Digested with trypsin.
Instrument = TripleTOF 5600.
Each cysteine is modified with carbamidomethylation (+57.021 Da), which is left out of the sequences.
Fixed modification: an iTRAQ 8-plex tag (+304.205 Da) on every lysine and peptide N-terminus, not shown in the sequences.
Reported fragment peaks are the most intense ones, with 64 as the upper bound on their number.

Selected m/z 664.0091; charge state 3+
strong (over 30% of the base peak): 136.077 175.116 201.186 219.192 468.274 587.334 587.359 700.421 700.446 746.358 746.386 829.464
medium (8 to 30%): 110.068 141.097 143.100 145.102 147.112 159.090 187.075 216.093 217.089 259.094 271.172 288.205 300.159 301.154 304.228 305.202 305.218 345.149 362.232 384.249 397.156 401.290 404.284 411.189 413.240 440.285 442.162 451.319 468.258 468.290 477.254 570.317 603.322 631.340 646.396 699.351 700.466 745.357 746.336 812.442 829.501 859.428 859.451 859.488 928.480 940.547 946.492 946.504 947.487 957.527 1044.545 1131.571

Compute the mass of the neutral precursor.
Multiplying (m/z − 1.00728) by 3 gives a neutral mass of 1989.005 Da.

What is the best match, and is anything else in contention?
  YYDLSSQEIGELIR | high

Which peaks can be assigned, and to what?
175.116 → y1+
288.205 → y2+
401.290 → y3+
587.359 → y5+
700.446 → y6+
829.464 → y7+
957.527 → y8+
468.274 → b1+
631.340 → b2+
746.358 → b3+
859.451 → b4+
946.492 → b5+
271.172 → y2-NH3+
570.317 → y5-NH3+
812.442 → y7-NH3+
928.480 → b5-H2O+
440.285 → a1+
413.240 → internal IGEL
136.077 → imm(Y)
947.487 → b5+ 13C

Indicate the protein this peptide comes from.
RNA helicase (Ahy_A02g005841, A0A445E8L3), residues 1260 to 1273 (shared; other genes: 3).

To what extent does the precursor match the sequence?
The calculated m/z equals 664.0193; accordingly, the error equals -15.4 ppm.

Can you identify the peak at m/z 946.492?
The peak at m/z 946.492 is assigned to b5+, which represents the first 5 residues (YYDLS), charge 1+.

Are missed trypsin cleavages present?
It has none.